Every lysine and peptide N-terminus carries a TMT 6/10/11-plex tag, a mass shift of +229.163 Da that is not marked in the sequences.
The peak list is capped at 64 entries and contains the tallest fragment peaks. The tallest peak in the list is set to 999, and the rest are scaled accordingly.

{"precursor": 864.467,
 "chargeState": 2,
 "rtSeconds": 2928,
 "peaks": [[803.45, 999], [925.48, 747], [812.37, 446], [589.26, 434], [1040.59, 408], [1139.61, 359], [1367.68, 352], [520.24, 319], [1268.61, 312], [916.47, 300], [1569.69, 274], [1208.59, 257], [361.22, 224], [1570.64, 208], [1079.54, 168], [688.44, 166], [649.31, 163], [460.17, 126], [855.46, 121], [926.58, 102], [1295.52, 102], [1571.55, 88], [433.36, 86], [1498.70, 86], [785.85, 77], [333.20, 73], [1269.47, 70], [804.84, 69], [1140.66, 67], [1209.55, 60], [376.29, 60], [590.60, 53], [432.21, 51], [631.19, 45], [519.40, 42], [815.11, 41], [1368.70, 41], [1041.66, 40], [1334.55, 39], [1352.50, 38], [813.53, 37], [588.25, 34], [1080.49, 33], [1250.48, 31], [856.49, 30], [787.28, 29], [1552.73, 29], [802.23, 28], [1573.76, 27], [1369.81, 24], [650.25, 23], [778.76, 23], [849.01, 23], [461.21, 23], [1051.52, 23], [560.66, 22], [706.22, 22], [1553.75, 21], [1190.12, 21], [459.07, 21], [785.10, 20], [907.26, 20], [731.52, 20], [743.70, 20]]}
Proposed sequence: MVEVDIYESGK (0.99)
Molecular formula: C71[13C]8H128N14[15N]2O24S; Theoretical neutral mass: 1726.9217 Da; Explained intensity: 83%; Bond coverage: 10 of 10; Observed mass: 1726.919 Da; Order taken from the database: none
Fragment assignments: a1 at 333.20, b1 at 361.22, y1 at 376.29, a2 at 432.21, y2 at 433.36, b2 at 460.17, b2+i at 461.21, y3 at 520.24, b3 at 589.26, y4 at 649.31, y4+i at 650.25, b4 at 688.44, b5 at 803.45, y5 at 812.37, y5+i at 813.53, p-18^2 at 855.46, b6 at 916.47, y6 at 925.48, y6+i at 926.58, y7 at 1040.59, y7+i at 1041.66, a7 at 1051.52, b7 at 1079.54, b7+i at 1080.49, y8 at 1139.61, y8+i at 1140.66, b8 at 1208.59, b8+i at 1209.55, y9 at 1268.61, y9+i at 1269.47, b9 at 1295.52, b10-18 at 1334.55, b10 at 1352.50, y10 at 1367.68, y10+i at 1368.70

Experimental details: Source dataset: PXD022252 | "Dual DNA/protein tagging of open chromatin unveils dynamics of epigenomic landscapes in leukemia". The sample was sourced from Homo sapiens. Sample conditions: material: nuclear lysate; extract: streptavidin enrichment of biotin-tagged chromatin proteins. Proteins were digested with trypsin. Precursors were fragmented using CID; instrument: LTQ Orbitrap. Fragment masses are of low resolution, good to about 0.5 m/z.